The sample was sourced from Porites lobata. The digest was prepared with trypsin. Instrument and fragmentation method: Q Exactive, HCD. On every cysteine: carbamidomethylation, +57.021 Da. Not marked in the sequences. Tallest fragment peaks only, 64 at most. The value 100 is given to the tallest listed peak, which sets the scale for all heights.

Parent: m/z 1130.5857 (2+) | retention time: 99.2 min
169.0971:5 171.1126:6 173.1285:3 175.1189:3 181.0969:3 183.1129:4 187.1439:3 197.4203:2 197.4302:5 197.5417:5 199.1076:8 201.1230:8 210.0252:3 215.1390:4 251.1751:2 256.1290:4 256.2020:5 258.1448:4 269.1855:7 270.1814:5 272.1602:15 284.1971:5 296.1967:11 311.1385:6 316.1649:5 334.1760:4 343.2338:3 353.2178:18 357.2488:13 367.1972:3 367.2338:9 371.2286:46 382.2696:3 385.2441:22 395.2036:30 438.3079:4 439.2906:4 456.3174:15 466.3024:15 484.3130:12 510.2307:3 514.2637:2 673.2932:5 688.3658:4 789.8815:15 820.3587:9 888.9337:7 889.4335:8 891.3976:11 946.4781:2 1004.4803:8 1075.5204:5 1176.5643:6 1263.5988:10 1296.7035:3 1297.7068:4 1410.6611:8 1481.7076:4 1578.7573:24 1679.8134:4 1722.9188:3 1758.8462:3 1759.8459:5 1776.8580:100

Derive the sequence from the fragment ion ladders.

The precursor has m/z 1130.5857 and charge 2+, which gives a neutral mass of 2259.157 Da.

y ladder from the C-terminus, baseline water + proton = 19.018:
y1 175.1189: +156.1011 = R
y3 395.2036: +220.0847 = a mass that would fit G + Y
y4 510.2307: +115.0271 = D
y5 673.2932: +163.0625 = Y
y6 820.3587: +147.0655 = F
y7 891.3976: +71.0389 = A
y8 1004.4803: +113.0827 = L/I
y9 1075.5204: +71.0401 = A
y10 1176.5643: +101.0439 = T
y11 1263.5988: +87.0345 = S
y12 1410.6611: +147.0623 = F
y13 1481.7076: +71.0465 = A
y14 1578.7573: +97.0497 = P
y15 1679.8134: +101.0561 = T
y16 1776.8580: +97.0446 = P
From the last y ion up to MH+: 483.31 = a stretch that the mass alone does not identify

b fragments, read from the N-terminus, starting with one proton (1.007):
b2 201.1230: +200.1157 = a mass that would fit L/I + S, or T + V
b4 371.2286: +170.1056 = a mass that would fit A + V, or G + L/I
b5 484.3130: +113.0844 = L/I

Result: [200.1157 Da][170.1056 Da]LPTPAFSTALAFYD[220.0847 Da]R, incomplete where a mass is shown. Read L as L or I.

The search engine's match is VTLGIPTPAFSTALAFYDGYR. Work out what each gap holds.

200.1157 Da is VT, whose residues add up to 200.116.
170.1056 Da is LG, whose residues add up to 170.106.
220.0847 Da is GY, whose residues add up to 220.085.
The whole peptide comes to 2259.158 Da, against 2259.157 measured.

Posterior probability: 0.99
Peaks accounted for:
int. PA	169.0971
int. LG	171.1126
a2	173.1285
y1	175.1189
int. PT-H2O	181.0969
b2-H2O	183.1129
int. TL-CO	187.1439
int. PT	199.1076
b2	201.1230
int. TL	215.1390
int. TLG	272.1602
int. LGI	284.1971
b3-H2O	296.1967
int. FY	311.1385
int. PAF	316.1649
a4	343.2338
b4-H2O	353.2178
int. PTPA	367.1972
b4	371.2286
int. TLGI	385.2441
y3	395.2036
a5	456.3174
b5-H2O	466.3024
b5	484.3130
y4	510.2307
int. PTPAF	514.2637
y5	673.2932
y14²⁺	789.8815
y6	820.3587
y16²⁺	888.9337
y16²⁺ isotope	889.4335
y7	891.3976
y8	1004.4803
y9	1075.5204
y10	1176.5643
y11	1263.5988
y12	1410.6611
y13	1481.7076
y14	1578.7573
y15	1679.8134
y16-H2O	1758.8462
y16-NH3	1759.8459
y16	1776.8580